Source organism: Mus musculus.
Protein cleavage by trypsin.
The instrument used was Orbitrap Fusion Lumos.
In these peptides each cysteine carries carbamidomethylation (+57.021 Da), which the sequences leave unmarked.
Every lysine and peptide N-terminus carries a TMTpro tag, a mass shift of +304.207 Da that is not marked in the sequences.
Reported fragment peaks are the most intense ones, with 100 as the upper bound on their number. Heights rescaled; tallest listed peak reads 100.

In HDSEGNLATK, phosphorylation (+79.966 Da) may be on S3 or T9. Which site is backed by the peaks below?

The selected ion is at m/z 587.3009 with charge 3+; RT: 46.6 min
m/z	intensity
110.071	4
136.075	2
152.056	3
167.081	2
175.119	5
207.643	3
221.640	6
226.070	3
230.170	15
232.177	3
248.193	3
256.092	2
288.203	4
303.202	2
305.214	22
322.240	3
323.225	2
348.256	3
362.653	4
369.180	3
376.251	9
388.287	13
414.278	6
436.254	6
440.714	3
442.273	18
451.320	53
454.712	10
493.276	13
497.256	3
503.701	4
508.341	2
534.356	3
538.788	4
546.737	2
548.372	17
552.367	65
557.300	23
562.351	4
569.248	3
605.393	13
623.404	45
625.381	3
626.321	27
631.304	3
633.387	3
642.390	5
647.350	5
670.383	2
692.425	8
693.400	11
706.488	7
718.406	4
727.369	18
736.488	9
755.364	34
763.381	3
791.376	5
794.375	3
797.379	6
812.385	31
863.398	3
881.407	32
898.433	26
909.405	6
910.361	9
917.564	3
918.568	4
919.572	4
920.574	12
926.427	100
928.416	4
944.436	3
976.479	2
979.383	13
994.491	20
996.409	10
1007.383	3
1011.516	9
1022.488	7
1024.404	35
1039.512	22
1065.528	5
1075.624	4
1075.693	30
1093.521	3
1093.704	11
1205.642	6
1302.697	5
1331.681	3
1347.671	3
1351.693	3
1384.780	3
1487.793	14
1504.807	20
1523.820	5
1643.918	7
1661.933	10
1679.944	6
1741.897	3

S3 accounts for y2 at 552.367, y3 at 623.404 and b6 at 1024.404, which T9 cannot do. It is on S3, making the peptide HDS(ph)EGNLATK.

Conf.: 99%
Peak annotations: 110.07 immonium H; 221.64 b1(2+); 303.20 y3-18(2+); 305.21 intact tag; 362.65 b3(2+); 414.28 a1; 442.27 b1; 451.32 y1; 503.70 b6-18(2+); 534.36 y2-18; 552.37 y2; 557.30 b2; 569.25 b7(2+); 605.39 y3-18; 623.40 y3; 626.32 b3-98; 736.49 y4; 755.36 b4-98; 812.39 b5-98; 910.36 b5; 926.43 b6-98; 996.41 a6; 1007.38 b6-17; 1024.40 b6; 1039.51 b7-98